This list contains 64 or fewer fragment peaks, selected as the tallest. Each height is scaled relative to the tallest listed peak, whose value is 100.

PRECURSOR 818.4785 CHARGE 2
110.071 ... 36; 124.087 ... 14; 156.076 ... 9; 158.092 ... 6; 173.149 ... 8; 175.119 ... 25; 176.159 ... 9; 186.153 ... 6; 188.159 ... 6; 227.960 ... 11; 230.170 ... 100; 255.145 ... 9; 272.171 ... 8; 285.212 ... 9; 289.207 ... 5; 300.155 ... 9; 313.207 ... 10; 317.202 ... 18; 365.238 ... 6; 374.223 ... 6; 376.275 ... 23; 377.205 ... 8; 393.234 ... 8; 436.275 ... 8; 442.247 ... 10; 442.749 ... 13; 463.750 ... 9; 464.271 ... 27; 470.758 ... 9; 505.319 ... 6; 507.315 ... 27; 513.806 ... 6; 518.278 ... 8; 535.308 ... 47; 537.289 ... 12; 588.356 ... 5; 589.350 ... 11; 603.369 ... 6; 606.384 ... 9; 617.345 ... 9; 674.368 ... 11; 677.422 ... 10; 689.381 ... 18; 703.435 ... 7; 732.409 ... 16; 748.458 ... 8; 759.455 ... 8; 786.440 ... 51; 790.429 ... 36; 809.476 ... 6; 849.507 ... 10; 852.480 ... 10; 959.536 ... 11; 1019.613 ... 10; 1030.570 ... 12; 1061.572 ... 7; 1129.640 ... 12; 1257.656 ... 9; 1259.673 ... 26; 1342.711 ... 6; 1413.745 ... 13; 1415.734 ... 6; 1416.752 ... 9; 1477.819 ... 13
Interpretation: (tmt)-GSSGVGLTAAVMK(tmt), probability 98%
Modified residues: a TMT 6/10/11-plex tag on the N-terminus and a TMT 6/10/11-plex tag on K13 | Molecular formula: C65[13C]8H128N16[15N]2O21S | Precursor mass error: -0.4 ppm | Intensity explained: 32% | Bonds covered: 11 of 12 | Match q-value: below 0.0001 | Source protein: DNA replication licensing factor Mcm7 (Mcm7, Q9XYU0) | Location: 408-420 | Precursor neutral mass: 1634.942 Da | Order not shown by the fragments: G1-S2
Assigned peaks: y1 +K(tmt) at 376.275, y2 +M at 507.315, y3 +V at 606.384, y4 +A at 677.422, y5 +A at 748.458, y6 +T at 849.507, y8 +GL at 1019.613, y10^2 +GV at 588.356, b2 +(tmt)-GS at 374.223, b4 +SG at 518.278, b5 +V at 617.345, b6 +G at 674.368, b9 +LTA at 959.536, b10 +A at 1030.570, b11 +V at 1129.640, a5 at 589.350, p-H2O^2 at 809.476, tag ion at 230.170

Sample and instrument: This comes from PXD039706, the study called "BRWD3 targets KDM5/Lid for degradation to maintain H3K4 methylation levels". This one is from Drosophila melanogaster. Enzyme used for proteolysis: trypsin. Acquisition: HCD on Orbitrap Fusion.